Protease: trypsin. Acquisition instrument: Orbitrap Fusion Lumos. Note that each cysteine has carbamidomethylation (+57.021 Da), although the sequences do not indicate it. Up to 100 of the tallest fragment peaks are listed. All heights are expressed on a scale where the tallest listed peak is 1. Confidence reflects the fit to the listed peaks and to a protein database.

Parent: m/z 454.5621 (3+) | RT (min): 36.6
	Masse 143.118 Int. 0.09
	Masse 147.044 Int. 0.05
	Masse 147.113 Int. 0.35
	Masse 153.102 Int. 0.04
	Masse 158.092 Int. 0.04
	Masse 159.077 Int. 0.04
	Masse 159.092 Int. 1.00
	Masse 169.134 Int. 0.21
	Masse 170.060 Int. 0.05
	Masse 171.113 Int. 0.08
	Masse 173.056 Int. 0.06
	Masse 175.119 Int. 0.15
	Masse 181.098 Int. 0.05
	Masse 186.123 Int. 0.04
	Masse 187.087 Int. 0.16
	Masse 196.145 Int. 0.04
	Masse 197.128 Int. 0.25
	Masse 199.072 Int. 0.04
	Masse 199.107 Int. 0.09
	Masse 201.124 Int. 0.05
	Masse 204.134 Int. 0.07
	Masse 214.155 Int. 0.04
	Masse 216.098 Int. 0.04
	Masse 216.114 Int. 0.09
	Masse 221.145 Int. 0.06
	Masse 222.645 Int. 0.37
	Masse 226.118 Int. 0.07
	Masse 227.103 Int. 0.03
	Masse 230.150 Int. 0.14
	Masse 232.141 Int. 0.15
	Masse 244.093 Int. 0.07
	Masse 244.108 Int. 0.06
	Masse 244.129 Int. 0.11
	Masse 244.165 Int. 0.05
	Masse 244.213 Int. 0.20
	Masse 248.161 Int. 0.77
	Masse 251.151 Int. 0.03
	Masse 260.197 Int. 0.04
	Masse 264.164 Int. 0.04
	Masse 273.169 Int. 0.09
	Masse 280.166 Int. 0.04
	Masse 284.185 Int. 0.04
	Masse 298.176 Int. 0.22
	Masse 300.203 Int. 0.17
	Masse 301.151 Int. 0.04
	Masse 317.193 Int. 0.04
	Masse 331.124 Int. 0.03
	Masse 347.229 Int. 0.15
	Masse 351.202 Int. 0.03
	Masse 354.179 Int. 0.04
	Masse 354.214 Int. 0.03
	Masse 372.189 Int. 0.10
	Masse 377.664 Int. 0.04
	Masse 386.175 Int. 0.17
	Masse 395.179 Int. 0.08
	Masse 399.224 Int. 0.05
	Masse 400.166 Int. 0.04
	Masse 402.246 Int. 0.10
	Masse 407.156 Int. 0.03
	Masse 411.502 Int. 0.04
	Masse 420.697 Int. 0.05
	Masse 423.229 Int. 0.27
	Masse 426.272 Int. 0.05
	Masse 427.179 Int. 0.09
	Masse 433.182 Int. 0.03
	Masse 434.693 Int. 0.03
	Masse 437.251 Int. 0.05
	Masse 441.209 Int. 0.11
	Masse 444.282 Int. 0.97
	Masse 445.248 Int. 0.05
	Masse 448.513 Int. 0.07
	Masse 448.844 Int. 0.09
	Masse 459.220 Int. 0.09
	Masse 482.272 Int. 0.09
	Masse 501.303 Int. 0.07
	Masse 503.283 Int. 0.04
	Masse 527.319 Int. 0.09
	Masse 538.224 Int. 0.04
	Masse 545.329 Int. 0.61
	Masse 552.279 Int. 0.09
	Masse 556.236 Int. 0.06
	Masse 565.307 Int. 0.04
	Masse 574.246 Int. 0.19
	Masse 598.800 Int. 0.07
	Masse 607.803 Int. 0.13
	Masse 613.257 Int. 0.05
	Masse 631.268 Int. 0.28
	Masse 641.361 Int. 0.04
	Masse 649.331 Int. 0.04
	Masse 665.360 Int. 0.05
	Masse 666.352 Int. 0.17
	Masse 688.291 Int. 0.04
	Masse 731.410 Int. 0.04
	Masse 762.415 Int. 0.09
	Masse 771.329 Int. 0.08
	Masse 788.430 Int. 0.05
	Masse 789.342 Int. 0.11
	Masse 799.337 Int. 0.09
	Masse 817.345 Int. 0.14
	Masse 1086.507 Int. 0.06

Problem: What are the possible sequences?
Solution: KDGASDGWTPVTK (very high)

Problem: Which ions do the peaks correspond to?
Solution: 147.113 y1; 248.161 y2; 347.229 y3; 444.282 y4; 222.645 y4(2+); 545.329 y5; 273.169 y5(2+); 731.410 y6; 788.430 y7; 244.129 b2; 301.151 b3; 372.189 b4; 459.220 b5; 574.246 b6; 631.268 b7; 817.345 b8; 230.150 y2-18; 426.272 y4-18; 527.319 y5-18; 264.164 y5-18(2+); 226.118 b2-18; 227.103 b2-17; 354.179 b4-18; 441.209 b5-18; 556.236 b6-18; 613.257 b7-18; 799.337 b8-18; 159.077 int AS; 169.134 int PV-28; 171.113 int TP-28; 173.056 int DG; 181.098 int TP-18; 197.128 int PV; 199.107 int TP; 201.124 int VT; 216.098 int GAS; 216.114 int GW-28; 244.093 int DGA; 244.108 int GW; 280.166 int TPV-18; 298.176 int TPV; 331.124 int DGAS; 399.224 int TPVT; 159.092 Imm-W

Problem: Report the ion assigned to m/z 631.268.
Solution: The ion b7 gives the peak at m/z 631.268; it corresponds to the first 7 residues (KDGASDG), charge 1+.